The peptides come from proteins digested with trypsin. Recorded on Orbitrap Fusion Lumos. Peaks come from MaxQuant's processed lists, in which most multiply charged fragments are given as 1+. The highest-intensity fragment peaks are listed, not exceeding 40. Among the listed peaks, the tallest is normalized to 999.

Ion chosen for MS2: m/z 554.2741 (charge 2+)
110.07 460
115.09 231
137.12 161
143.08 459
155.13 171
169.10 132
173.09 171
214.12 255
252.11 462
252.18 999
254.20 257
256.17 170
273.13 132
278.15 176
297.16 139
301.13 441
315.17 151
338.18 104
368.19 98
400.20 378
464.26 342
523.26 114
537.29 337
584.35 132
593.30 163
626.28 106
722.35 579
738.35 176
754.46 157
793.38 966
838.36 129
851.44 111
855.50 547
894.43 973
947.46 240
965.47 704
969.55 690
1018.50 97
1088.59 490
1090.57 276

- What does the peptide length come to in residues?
  11 residues in total.

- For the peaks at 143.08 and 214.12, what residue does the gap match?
  With a residue mass of 71.04, alanine (A) matches the gap of 71.04.

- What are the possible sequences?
  AAATAEEPDPK(+8.01)
Match confidence: 0.99

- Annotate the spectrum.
  y1 +K(+8.01) = 155.13; y2 +P = 252.18; y4 +PD = 464.26; y5 +E = 593.30; y5 2+ = 297.16; y6 +E = 722.35; y7 +A = 793.38; y8 +T = 894.43; y9 +A = 965.47; b2 +AA = 143.08; b3 +A = 214.12; b4 +T = 315.17; y1-H2O = 137.12; y9-H2O = 947.46; y10-H2O = 1018.50; b5-H2O = 368.19; b7-H2O = 626.28; b9-H2O = 838.36; a2 = 115.09; internal AT = 173.09

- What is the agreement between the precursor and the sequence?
  Expected m/z 554.2740; deviation +0.1 ppm.

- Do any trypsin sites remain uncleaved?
  Count: 0.